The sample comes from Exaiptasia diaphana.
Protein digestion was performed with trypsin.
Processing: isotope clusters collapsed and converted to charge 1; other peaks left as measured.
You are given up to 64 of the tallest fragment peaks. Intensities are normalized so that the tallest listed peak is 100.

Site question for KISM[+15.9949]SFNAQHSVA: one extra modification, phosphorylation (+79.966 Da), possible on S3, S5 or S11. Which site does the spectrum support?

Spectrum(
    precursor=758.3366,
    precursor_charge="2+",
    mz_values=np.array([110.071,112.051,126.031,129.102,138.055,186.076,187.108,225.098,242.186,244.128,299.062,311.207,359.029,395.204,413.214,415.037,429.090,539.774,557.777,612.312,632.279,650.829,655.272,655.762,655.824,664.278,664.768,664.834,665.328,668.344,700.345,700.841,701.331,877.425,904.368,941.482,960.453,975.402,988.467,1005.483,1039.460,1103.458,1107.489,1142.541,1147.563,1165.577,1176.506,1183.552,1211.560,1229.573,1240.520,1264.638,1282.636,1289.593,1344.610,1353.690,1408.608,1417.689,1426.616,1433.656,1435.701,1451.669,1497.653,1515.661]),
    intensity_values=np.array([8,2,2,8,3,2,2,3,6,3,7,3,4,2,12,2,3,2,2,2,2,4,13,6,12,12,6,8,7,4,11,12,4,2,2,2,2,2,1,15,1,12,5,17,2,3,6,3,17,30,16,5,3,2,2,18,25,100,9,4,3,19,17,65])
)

The site of modification is S3; the peptide is KIS[+79.9663]M[+15.9949]SFNAQHSVA. y9 at 960.453 and y10 at 1107.489 can be explained by S3 but not by S5. Looking at y4 at 413.214, b9 at 1103.458 and b10 at 1240.520, the match is with S3, not with S11.

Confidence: 98%
Ion assignments:
110.071  imm H
242.186  b2
311.207  b3-98
395.204  y4-18
413.214  y4
612.312  y6
655.272  b11-18^2
655.762  b11-17^2
664.278  b11^2
877.425  b8-98
904.368  b7
960.453  y9
975.402  b8
1005.483  b9-98
1039.460  b9-64
1103.458  b9
1107.489  y10
1142.541  b10-98
1176.506  y11-98
1229.573  b11-98
1240.520  b10
1289.593  y12-98
1408.608  b12-18
1426.616  b12
1515.661  p